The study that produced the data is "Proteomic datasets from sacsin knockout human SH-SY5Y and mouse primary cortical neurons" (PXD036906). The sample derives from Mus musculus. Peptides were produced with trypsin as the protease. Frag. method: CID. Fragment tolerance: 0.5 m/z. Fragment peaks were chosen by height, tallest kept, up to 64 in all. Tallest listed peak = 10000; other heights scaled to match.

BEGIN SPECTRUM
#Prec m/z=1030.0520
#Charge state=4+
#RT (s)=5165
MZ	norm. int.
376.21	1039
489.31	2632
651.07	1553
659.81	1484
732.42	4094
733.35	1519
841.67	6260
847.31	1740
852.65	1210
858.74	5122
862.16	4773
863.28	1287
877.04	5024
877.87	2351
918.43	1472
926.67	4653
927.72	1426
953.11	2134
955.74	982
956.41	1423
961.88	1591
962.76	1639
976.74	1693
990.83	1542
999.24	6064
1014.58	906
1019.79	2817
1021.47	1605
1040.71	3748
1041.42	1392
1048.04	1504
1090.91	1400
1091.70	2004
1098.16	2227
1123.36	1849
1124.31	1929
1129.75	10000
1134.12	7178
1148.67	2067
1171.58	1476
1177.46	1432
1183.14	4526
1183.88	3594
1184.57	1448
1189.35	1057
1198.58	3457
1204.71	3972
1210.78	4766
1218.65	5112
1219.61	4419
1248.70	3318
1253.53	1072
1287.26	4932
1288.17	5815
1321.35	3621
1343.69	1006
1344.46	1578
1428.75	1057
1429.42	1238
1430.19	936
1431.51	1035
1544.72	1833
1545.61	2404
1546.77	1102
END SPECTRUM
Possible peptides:
#1 [+229.1629]-QTIGNSC[+57.0215]GTIGLIHAVAN[+0.9840]NQDK[+229.1629]LEFEDGSVLK[+229.1629] 80%
#2 [+229.1629]-QTIGNSC[+57.0215]GTIGLIHAVANN[+0.9840]QDK[+229.1629]LEFEDGSVLK[+229.1629] 15%
Too few site-determining ions to place the modification firmly.
Protein: Ubiquitin carboxyl-terminal hydrolase isozyme L1 (Uchl1, Q9R0P9); Precursor neutral mass: 4116.179 Da
Peaks accounted for (best match): 376.21 y1, 489.31 y2, 732.42 y5, 847.31 y6, 976.74 y7, 862.16 y11^2, 1040.71 y14^2, 1098.16 y15^2, 1183.14 y17^2, 1218.65 y18^2, 1287.26 y19^2, 858.74 y19^3, 1343.69 y20^2, 1428.75 y22^2, 990.83 y23^3, 1148.67 b9, 1544.72 b13, 841.67 b14^2, 877.04 b15^2, 926.67 b16^2, 961.88 b17^2, 1019.79 b18^2, 1198.58 b21^2, 999.24 b24^3, 1048.04 b25^3, 1177.46 b29^3, 1189.35 b21-H2O^2, 953.11 y22^3 or b17-H2O^2, 733.35 y5 13C